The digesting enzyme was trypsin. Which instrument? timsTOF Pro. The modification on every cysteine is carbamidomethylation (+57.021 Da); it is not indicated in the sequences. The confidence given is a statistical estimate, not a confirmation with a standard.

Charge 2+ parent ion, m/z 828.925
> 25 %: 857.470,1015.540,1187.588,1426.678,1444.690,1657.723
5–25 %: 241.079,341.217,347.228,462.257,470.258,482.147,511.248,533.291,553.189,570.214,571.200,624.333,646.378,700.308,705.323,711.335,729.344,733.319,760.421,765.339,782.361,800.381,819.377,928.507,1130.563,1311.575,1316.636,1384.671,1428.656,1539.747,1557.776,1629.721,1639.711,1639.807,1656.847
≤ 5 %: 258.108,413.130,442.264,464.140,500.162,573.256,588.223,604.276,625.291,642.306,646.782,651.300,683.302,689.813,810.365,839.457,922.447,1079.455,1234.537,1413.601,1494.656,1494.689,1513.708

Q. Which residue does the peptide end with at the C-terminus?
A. That is lysine (K).

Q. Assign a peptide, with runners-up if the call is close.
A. VLQEGDSAPNIADLSK (99%)

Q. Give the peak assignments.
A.
  857.470 y8
  1426.678 y14-H2O
  1187.588 y12
  1444.690 y14
  1015.540 y10
  928.507 y9
  1316.636 y13
  1656.847 precursor
  533.291 y5
  800.381 b8
  1130.563 y11
  1557.776 y15
  341.217 b3
  470.258 b4
  462.257 y4
  1539.747 y15-H2O
  760.421 y7
  782.361 b8-H2O
  511.248 int PNIAD
  347.228 y3
  711.335 b7-H2O
  624.333 int PNIADL
  729.344 b7
  646.378 y6
  642.306 b6
  839.457 y8-H2O
  258.108 int QE
  442.264 a4
  625.291 b6-NH3

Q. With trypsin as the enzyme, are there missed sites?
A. The peptide contains none.

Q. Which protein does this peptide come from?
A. Protein LEG1 homolog (LOC106571352, A0A1S3M9N9, Salmo salar), residues 274 to 289 (shared; other genes: 1).

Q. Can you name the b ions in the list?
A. b3, b4, b6, b7 and b8.